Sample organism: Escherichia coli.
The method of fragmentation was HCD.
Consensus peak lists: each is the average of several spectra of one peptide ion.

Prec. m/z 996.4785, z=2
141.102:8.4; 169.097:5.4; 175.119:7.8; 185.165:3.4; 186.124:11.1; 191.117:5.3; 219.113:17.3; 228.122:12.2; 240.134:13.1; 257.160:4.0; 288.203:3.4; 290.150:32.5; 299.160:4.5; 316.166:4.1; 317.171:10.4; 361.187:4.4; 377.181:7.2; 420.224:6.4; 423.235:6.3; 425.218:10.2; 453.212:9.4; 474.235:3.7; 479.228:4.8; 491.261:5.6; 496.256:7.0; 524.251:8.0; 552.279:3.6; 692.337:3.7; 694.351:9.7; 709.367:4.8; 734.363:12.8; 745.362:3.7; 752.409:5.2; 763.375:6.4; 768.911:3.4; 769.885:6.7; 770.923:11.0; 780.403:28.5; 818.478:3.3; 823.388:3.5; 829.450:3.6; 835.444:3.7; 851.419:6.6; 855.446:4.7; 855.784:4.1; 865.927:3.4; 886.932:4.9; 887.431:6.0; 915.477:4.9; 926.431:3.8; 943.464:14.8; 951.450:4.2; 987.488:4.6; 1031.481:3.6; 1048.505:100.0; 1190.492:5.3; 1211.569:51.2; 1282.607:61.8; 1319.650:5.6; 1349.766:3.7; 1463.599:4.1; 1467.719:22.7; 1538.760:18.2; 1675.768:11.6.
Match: FAAYAK(+58.01)AYPQEAAEFTR
Confidence: high
Modifications: carboxymethylation on K6; Chemical formula: C92H130N22O28; Explained intensity: 54%; Source protein: Transketolase 1 (tktA, P27302); Order taken from the database: F1-A2, F15-T16
Fragment assignments: 175.12 [y1]; 423.24 [y3]; 552.28 [y4]; 694.35 [y6]; 823.39 [y7]; 951.45 [y8]; 1048.51 [y9]; 1211.57 [y10]; 1282.61 [y11]; 887.43 [y15^2]; 219.11 [b2]; 290.15 [b3]; 453.21 [b4]; 524.25 [b5]; 1031.48 [y9-17]; 692.34 [b6-18]; 763.38 [b7-18]; 191.12 [a2]; 425.22 [a4]; 496.26 [a5]; 377.18 [internal-AAYA]